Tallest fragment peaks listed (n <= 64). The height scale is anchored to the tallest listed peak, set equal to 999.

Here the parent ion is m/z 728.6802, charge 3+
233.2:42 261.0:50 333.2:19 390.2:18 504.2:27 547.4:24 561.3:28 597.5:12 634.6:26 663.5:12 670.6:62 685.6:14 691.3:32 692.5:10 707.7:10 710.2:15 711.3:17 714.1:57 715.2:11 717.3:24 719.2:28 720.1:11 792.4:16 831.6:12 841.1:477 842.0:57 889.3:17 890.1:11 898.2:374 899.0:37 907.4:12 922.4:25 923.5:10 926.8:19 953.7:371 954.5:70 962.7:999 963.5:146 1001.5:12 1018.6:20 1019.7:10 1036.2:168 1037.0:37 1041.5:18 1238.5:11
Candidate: IFENPEDFVADRFVGDGEK
ID confidence: very strong, 99%
Calculated monoisotopic mass: 2183.0171 Da; Mass error: +0.8 ppm; Intensity explained: 66%; Bond coverage: 7 of 18; Source protein: Allene oxide synthase (KIW84_075585, A0A9D4VU40); Residues: 15-33; Neutral mass: 2183.019 Da
Matched peaks: y10(2+) = 547.4; y12(2+) = 670.6; y15(2+) = 841.1; y15(3+) = 561.3; y16(2+) = 898.2; y17(2+) = 962.7; y18(2+) = 1036.2; y18(3+) = 691.3; b2 = 261.0; b4 = 504.2; b12(2+) = 717.3; a2 = 233.2

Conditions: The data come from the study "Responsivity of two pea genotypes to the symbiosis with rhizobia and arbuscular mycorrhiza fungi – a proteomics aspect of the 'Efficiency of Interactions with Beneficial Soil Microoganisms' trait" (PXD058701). The biological material was derived from Lathyrus oleraceus. Conditions of this sample: strain: k-3358 (low responsive); material: root; treatment: Rhizobium leguminosarum bv. viciae RCAM 1026 + arbuscular mycorrhizal fungi; time: 4 weeks growth; medium: non-sterile soil. The digestion used trypsin. Spectra from LTQ Orbitrap, fragmentation method CID. Fragment tolerance: 0.5 m/z.